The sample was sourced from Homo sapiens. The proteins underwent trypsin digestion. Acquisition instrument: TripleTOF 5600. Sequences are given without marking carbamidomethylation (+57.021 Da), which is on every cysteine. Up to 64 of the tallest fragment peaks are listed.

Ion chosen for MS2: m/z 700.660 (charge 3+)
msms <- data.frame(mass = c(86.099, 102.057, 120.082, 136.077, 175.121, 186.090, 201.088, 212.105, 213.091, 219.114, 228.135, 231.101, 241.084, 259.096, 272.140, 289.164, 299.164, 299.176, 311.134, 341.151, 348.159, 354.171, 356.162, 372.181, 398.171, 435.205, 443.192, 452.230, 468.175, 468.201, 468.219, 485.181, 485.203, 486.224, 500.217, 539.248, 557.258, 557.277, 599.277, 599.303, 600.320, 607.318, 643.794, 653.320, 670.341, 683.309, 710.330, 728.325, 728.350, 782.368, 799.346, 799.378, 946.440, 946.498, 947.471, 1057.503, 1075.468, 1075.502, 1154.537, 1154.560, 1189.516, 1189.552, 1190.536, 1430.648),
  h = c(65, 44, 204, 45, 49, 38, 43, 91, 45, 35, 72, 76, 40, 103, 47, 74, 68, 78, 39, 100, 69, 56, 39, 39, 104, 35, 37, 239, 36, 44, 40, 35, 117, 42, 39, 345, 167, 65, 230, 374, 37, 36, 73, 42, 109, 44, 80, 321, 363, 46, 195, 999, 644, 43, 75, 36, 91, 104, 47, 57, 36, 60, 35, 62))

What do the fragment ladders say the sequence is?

From precursor m/z 700.660 and charge 3+, the neutral mass comes to 2098.958 Da.

y ladder from the C-terminus, baseline water + proton = 19.018:
y1 175.121: +156.103 = R
y2 289.164: +114.043 = N
y3 452.230: +163.066 = Y
y4 599.303: +147.073 = F
y6 799.378: +200.075 = a gap, perhaps A + E
y7 946.440: +147.062 = F
y8 1075.468: +129.028 = E
y9 1189.516: +114.048 = N
The gap from the last y ion to the whole peptide (MH+) is 910.45, which corresponds to a gap (residues unknown)

Series: b; read from: N-terminus; start: a proton (1.007):
b2 259.096: +258.089 = perhaps E + E
b3 372.181: +113.085 = L/I
b4 486.224: +114.043 = N
b5 557.258: +71.034 = A
b6 670.341: +113.083 = L/I
b? 1154.537: +484.196 = a gap (residues unknown)

Across the two ladders, b 670.341 to the complement of y 1189.516: 241.12 = a gap (residues unknown)

Result: [258.089 Da]LNAL[241.12 Da]NEF[200.075 Da]FYNR, incomplete where a mass is shown. L stands for leucine or isoleucine, which have the same mass.

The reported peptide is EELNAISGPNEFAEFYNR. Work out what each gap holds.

Gap 258.089 -> EE (258.085)
Gap 241.12 -> SGP (241.106)
Gap 200.075 -> AE (200.080)
Its calculated mass is 2098.960 Da, and the precursor gives 2098.958.

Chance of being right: 0.99
Fragment matches: 86.099 -> imm L/I | 102.057 -> a1 | 120.082 -> imm F | 136.077 -> imm Y | 175.121 -> y1 | 186.090 -> internal NA | 201.088 -> internal AE | 212.105 -> internal PN | 219.114 -> internal FA | 228.135 -> internal LN | 231.101 -> a2 | 241.084 -> b2-H2O | 259.096 -> b2 | 272.140 -> y2-NH3 | 289.164 -> y2 | 348.159 -> internal EFA | 354.171 -> b3-H2O | 356.162 -> y5-NH3++ | 372.181 -> b3 | 398.171 -> internal GPNE | 435.205 -> y3-NH3 | 452.230 -> y3 | 468.201 -> b4-H2O | 486.224 -> b4 | 539.248 -> b5-H2O | 557.258 -> b5 | 599.303 -> y4 | 643.794 -> y10++ | 653.320 -> b6-NH3 | 670.341 -> b6 | 710.330 -> y5-H2O | 728.325 -> y5 | 799.378 -> y6 | 946.440 -> y7 | 1075.468 -> y8 | 1154.537 -> b11 | 1189.516 -> y9 | 1430.648 -> y12